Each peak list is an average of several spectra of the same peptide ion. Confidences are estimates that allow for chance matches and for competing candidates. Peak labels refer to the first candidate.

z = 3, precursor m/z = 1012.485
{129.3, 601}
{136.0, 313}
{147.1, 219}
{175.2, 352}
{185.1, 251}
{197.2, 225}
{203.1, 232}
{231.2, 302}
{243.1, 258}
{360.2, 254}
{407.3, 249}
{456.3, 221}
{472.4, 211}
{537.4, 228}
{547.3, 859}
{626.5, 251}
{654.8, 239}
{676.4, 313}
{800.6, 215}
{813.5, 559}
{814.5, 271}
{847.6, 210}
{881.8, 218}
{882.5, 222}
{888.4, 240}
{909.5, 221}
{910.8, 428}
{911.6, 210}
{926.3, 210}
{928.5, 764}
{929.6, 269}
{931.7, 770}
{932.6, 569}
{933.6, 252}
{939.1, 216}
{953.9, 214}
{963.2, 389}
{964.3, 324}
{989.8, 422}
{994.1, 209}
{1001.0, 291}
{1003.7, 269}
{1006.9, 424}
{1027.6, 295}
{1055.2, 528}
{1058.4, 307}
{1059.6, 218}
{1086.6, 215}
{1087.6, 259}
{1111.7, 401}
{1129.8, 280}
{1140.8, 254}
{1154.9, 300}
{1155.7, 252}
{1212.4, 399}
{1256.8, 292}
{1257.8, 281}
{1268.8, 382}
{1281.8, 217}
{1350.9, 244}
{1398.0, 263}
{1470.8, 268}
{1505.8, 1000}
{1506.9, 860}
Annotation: 175.2 is y1+ +R, 547.3 is y4+ +PFQ, 676.4 is y5+ +E, 813.5 is y6+ +H, 407.3 is y6++, 928.5 is y7+ +D, 1027.6 is y8+ +V, 1140.8 is y9+ +L, 1470.8 is y12+ +SDQ, 800.6 is y13++ +E, 881.8 is y14++ +Y, 953.9 is y16++ +GS, 989.8 is y17++ +A, 1055.2 is y18++ +M, 1111.7 is y19++ +I, 1154.9 is y20++ +S, 1212.4 is y21++ +N, 1398.0 is y24++ +EEL, 1129.8 is b10+, 909.5 is b8-H2O+, 472.4 is a4+, 1268.8 is y22++ or y10+, 1006.9 is precursor-H2O+++, 136.0 is immonium Y, 929.6 is y7+ 13C
Peptide: KLEELNSIMAGSYESDQLVDHEPFQR
Assignment confidence: 0.99
Close rivals: nothing close
Bonds covered: 17 of 25

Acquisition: This sample is of Zea mays origin. Fragmentation was done with HCD. Fragment m/z values are accurate only to about 0.5.